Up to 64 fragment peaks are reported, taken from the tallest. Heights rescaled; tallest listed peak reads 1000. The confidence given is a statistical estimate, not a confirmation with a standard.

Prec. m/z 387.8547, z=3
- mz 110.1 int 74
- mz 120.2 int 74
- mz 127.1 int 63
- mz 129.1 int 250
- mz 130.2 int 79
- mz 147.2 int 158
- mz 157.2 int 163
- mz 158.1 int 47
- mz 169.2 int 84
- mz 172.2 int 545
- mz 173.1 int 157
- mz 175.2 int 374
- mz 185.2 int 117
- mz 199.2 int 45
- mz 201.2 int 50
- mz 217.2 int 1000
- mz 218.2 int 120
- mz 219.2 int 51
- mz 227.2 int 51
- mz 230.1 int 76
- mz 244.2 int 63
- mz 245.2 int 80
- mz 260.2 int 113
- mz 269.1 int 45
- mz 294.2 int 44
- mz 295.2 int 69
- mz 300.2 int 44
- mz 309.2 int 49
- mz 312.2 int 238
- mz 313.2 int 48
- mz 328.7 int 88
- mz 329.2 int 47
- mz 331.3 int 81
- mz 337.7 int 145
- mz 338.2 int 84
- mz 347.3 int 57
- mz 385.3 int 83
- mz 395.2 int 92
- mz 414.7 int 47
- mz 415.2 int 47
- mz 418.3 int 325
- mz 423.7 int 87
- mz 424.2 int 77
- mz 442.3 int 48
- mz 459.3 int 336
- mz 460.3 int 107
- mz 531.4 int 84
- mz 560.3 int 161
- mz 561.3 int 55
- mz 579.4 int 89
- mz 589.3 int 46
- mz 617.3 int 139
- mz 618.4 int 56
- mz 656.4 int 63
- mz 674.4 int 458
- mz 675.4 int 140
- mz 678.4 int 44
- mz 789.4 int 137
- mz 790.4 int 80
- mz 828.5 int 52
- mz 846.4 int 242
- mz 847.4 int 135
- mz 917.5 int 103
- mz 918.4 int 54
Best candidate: MIAGDGGTFHR
Confidence: 0.99
Other possibilities: nothing close
Modifications: none
Formula: C49H76N16O15S
Calculated monoisotopic mass: 1160.5397 Da
Mass error: +2.2 ppm
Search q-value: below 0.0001
Protein match: DNA-directed RNA polymerase subunit Rpo7 (rpo7, A9A1F2)
Position in protein: 59-69
Taxon: Nitrosopumilus maritimus
Measured neutral mass: 1160.542 Da
Order taken from the database: M1-I2
Fragment matches: [(217.2, "a2"), (674.4, "y6"), (175.2, "y1"), (459.3, "y3 or y9 2+"), (846.4, "y8"), (312.2, "y2"), (157.2, "y1-H2O"), (560.3, "y4"), (337.7, "y6 2+"), (675.4, "y6 13C"), (617.3, "y5"), (789.4, "y7"), (847.4, "y8 13C"), (917.5, "y9"), (395.2, "y7 2+"), (328.7, "y6-H2O 2+"), (423.7, "y8 2+"), (245.2, "b2"), (790.4, "y7 13C"), (230.1, "y3 2+"), (110.1, "imm H"), (120.2, "imm F"), (295.2, "y2-NH3"), (656.4, "y6-H2O"), (618.4, "y5 13C"), (561.3, "y4 13C"), (918.4, "y9 13C"), (828.5, "y8-H2O"), (227.2, "b2-H2O"), (309.2, "y5 2+"), (442.3, "y3-NH3"), (414.7, "y8-H2O 2+"), (294.2, "y2-H2O")]

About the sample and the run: The sample originates from Nitrosopumilus maritimus SCM1. Experimental condition: strain: SCM1; material: whole cells; medium: trace metal clean medium with 1 mM ammonia. Enzyme used for proteolysis: trypsin. Instrument | Orbitrap Fusion. Fragment tolerance: 0.5 m/z.